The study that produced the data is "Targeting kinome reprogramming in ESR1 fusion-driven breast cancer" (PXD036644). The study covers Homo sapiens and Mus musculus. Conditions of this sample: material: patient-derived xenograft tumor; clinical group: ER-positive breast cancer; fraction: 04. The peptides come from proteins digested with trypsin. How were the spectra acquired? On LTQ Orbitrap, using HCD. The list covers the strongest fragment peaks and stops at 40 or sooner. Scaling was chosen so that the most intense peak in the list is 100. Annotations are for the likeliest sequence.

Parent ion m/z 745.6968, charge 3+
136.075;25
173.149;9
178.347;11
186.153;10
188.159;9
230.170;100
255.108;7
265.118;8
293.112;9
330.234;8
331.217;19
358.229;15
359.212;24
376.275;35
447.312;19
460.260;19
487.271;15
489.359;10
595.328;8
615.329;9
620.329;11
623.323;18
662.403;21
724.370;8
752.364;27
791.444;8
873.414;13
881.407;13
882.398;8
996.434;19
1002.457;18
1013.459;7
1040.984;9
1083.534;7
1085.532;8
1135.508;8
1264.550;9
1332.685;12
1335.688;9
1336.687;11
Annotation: 376.275 y1; 447.312 y2; 662.403 y4; 791.444 y5; 620.329 y8^2+; 359.212 b1; 460.260 b2; 623.323 b3; 752.364 b4; 881.407 b5; 996.434 b6; 1135.508 b7-NH3; 1264.550 b8-NH3; 331.217 a1; 595.328 a3; 724.370 a4; 265.118 internal TY; 293.112 internal YE; 136.075 Y immonium; 230.170 tag ion
Ranked matches:
  [TMT6plex]-ETYEEDREYESQAK[TMT6plex] - 0.99
Mods: a TMT 6/10/11-plex tag on the N-terminus and a TMT 6/10/11-plex tag on K14; Elemental formula: C90[13C]8H149N21[15N]2O36; Calculated monoisotopic mass: 2234.0745 Da; Mass error: -2.6 ppm; Backbone bonds with an ion: 10 of 13; Protein: Heterogeneous nuclear ribonucleoprotein L-like (HNRNPLL, Q8WVV9); Taxon: Homo sapiens; Neutral mass: 2234.069 Da; Order not fixed by the main ion series: R7-Y9, S11-Q12